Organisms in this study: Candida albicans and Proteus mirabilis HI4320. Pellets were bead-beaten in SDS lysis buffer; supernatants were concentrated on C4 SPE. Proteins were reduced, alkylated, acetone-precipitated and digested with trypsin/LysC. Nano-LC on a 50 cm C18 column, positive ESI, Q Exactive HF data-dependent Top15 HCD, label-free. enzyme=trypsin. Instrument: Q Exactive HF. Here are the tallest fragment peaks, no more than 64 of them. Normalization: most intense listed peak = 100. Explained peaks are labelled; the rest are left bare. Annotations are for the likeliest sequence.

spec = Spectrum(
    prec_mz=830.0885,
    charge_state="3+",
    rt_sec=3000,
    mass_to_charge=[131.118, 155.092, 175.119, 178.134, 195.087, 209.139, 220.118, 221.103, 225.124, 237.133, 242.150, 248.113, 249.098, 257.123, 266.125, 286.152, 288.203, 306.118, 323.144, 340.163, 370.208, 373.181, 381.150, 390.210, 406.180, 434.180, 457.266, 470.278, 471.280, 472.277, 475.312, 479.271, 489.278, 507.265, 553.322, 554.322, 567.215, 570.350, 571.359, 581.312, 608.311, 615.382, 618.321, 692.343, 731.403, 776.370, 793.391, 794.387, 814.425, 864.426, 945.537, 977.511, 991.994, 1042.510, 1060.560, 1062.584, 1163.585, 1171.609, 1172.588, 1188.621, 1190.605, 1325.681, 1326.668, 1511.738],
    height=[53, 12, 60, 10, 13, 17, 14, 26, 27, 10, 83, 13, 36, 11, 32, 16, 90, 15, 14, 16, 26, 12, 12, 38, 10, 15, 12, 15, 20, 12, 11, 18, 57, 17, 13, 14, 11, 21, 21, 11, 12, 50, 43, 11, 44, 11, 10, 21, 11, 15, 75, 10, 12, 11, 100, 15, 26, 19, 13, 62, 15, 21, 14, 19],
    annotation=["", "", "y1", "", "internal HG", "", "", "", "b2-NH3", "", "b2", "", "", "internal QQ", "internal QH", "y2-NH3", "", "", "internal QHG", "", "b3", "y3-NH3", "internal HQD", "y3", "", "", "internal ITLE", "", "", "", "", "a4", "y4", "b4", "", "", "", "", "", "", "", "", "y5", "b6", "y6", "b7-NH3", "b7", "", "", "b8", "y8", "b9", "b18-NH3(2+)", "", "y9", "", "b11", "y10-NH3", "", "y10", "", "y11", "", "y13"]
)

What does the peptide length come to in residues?
A total of 22 residues.

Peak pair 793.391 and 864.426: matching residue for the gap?
Spacing 71.035 -> alanine (A), residue mass 71.037.

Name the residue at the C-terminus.
R (arginine).

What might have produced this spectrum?
#1 LQQHGQTALGEHQDITLEVSQR	very strong, 99%

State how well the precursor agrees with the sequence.
The error is -1.2 ppm, given a calculated m/z of 830.0895.

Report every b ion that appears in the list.
b2, b3, b4, b6, b7, b8, b9 and b11.